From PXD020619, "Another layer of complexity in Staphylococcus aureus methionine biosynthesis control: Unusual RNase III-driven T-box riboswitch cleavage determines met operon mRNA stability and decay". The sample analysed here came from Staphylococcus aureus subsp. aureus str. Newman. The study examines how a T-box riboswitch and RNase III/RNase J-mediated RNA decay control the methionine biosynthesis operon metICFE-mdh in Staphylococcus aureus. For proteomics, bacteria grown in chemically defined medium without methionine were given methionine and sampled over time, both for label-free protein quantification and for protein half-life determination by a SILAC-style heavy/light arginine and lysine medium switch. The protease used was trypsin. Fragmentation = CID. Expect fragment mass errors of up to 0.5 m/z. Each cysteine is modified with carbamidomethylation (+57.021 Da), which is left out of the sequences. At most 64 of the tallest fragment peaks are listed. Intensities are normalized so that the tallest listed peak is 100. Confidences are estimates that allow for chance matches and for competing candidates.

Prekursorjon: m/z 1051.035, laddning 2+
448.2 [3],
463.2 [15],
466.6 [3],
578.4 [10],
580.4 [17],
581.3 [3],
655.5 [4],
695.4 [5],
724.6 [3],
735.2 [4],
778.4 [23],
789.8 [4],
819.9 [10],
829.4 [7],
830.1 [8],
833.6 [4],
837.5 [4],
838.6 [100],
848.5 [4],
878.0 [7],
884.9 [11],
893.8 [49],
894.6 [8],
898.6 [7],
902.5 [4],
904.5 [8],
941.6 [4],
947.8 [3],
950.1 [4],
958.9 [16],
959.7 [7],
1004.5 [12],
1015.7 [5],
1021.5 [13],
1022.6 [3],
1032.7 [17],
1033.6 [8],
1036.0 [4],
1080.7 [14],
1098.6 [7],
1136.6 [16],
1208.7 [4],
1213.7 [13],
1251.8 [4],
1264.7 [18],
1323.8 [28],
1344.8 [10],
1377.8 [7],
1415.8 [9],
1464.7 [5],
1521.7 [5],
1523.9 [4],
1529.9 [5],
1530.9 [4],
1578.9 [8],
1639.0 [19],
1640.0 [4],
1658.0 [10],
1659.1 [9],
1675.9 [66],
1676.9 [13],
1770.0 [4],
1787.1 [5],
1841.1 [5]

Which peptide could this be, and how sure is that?
AIIQPGGSIKDQDSIDMANK
Confidence in the match: secure

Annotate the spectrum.
463.2 is y4, 578.4 is y5, 778.4 is y7, 1021.5 is y9, 1136.6 is y10, 1264.7 is y11, 1377.8 is y12, 1464.7 is y13, 1578.9 is y15, 1675.9 is y16, 838.6 is y16(2+), 902.5 is y17(2+), 958.9 is y18(2+), 1015.7 is y19(2+), 580.4 is b6, 724.6 is b8, 837.5 is b9, 1080.7 is b11, 1208.7 is b12, 1323.8 is b13, 1523.9 is b15, 1639.0 is b16, 1770.0 is b17, 1841.1 is b18, 1004.5 is y9-NH3, 893.8 is y17-H2O(2+), 950.1 is y18-H2O(2+), 581.3 is b6 M+1, 1022.6 is y9 M+1, 1640.0 is b16 M+1, 1676.9 is y16 M+1

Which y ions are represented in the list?
y4, y5, y7, y9, y10, y11, y12, y13, y15, y16, y17, y18 and y19.

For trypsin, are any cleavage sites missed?
Missed sites: 1, after K10.

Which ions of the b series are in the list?
b6, b8, b9, b11, b12, b13, b15, b16, b17 and b18.